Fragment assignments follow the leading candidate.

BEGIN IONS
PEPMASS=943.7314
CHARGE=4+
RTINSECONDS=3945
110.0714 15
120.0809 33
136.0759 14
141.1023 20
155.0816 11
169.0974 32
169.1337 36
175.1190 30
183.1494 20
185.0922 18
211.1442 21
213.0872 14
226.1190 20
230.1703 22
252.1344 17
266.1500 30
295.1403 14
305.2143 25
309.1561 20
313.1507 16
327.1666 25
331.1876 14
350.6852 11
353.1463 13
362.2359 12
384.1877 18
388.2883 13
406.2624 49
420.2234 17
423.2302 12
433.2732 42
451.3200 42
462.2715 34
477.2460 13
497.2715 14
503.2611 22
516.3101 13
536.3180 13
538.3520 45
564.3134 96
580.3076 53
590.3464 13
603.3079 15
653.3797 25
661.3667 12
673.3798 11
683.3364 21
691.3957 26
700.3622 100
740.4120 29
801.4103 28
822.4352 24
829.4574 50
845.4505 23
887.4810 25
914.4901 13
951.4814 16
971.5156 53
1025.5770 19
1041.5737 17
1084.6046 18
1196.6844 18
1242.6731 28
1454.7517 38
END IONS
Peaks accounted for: 175.1190 = y1 +R, 603.3079 = y5, 700.3622 = y6 +P, 350.6852 = y6 2+, 801.4103 = y7 +T, 914.4901 = y8 +L, 971.5156 = y9 +G, 1084.6046 = y10 +L, 1242.6731 = y12 +GT, 1454.7517 = y14 +PD, 362.2359 = b1 +[TMTpro]-G, 433.2732 = b2 +A, 564.3134 = b3 +M, 661.3667 = b4 +P, 829.4574 = b6 +PA, 1025.5770 = b8 +PV, 683.3364 = y6-NH3, 740.4120 = b5-H2O, 536.3180 = a3, 226.1190 = int(PAG), 252.1344 = int(PPG), 266.1500 = int(PPA), 327.1666 = int(PAGT), 420.2234 = int(PAPPG), 462.2715 = int(PPAPV), 305.2143 = intact tag
Candidate peptides:
#1 [TMTpro]-GAMPPAPVPAGTPAPPGPATMM[Oxidation]PDGTLGLTPPTTER	uncertain, 45%
#2 [TMTpro]-GAMPPAPVPAGTPAPPGPATM[Oxidation]MPDGTLGLTPPTTER	uncertain, 45%
The doubt is over which residue is modified.
Protein: Non-POU domain-containing octamer-binding protein (NONO, Q15233) | Residues: 399-434 | Species: Homo sapiens

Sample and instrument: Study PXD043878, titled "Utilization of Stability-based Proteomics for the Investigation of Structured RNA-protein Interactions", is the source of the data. Sample origin: Homo sapiens. The sample: strain: LNCaP; material: nuclear lysate. The sample was digested using trypsin. Fragmentation was carried out by HCD, with Orbitrap Exploris 480 as the instrument.